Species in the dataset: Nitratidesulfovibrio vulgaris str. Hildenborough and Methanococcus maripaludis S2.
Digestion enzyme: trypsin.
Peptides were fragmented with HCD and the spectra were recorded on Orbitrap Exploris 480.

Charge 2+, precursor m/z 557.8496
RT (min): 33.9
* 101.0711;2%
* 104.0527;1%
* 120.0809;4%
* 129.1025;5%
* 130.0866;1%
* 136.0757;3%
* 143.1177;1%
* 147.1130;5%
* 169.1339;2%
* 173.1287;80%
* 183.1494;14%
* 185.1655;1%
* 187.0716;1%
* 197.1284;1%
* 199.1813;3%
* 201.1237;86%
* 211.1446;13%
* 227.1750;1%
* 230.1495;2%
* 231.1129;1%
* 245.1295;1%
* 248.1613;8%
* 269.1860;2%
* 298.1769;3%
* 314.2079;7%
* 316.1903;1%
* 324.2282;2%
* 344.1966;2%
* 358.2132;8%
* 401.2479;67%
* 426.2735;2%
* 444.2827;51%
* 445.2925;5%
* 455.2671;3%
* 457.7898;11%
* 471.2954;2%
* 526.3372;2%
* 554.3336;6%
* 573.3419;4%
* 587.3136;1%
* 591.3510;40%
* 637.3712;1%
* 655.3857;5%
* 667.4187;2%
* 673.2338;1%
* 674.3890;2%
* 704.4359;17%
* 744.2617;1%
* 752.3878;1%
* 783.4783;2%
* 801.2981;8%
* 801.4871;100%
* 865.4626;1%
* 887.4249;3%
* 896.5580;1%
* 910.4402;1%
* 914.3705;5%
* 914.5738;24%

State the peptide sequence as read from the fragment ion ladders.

A neutral mass of 1113.685 Da follows from the precursor at m/z 557.8496 with charge 2+.

Reading from the C-terminal end, the y series starts at water plus a proton (19.018):
y1 147.1130: +128.0952 = K
y2 248.1613: +101.0483 = T
y4 444.2827: +196.1214 = a gap that may be P + V (this step gives no order)
y5 591.3510: +147.0683 = F
y6 704.4359: +113.0849 = L/I
y7 801.4871: +97.0512 = P
y8 914.5738: +113.0867 = L/I
Last y ion to MH+: 200.12 = a gap that may be L/I + S, or T + V (this step gives no order)

The b ladder begins at 1.007 (a proton) and is read from the N-terminus:
b2 201.1237: +200.1164 = a gap that may be L/I + S, or T + V (this step gives no order)
b3 314.2079: +113.0842 = L/I

The steps fix {200.1164}LPLF{196.1214}TK, where a mass stands for residues that they leave open. L = Leu or Ile.

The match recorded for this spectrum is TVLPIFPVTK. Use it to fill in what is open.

TV weighs 200.116, for the gap of 200.1164.
PV weighs 196.121, for the gap of 196.1214.
Peptide mass: 1113.680 Da (calculated).

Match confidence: very high, 99%
Peak annotations:
- imm F, 120.0809
- y1-H2O, 129.1025
- y1-NH3, 130.0866
- y1, 147.1130
- int(PV-CO), 169.1339
- a2, 173.1287
- int(LP-CO), 183.1494
- int(PV), 197.1284
- b2, 201.1237
- int(LP), 211.1446
- y2-H2O, 230.1495
- int(FP), 245.1295
- y2, 248.1613
- int(PVT), 298.1769
- b3, 314.2079
- int(LPI), 324.2282
- int(FPV), 344.1966
- int(PIF), 358.2132
- y7 2+, 401.2479
- y4-H2O, 426.2735
- y4, 444.2827
- int(PIFP), 455.2671
- y8 2+, 457.7898
- int(LPIF), 471.2954
- int(PIFPV), 554.3336
- y5-H2O, 573.3419
- y5, 591.3510
- int(PIFPVT), 655.3857
- y6, 704.4359
- y7-H2O, 783.4783
- y7, 801.4871
- y8-H2O, 896.5580
- y8, 914.5738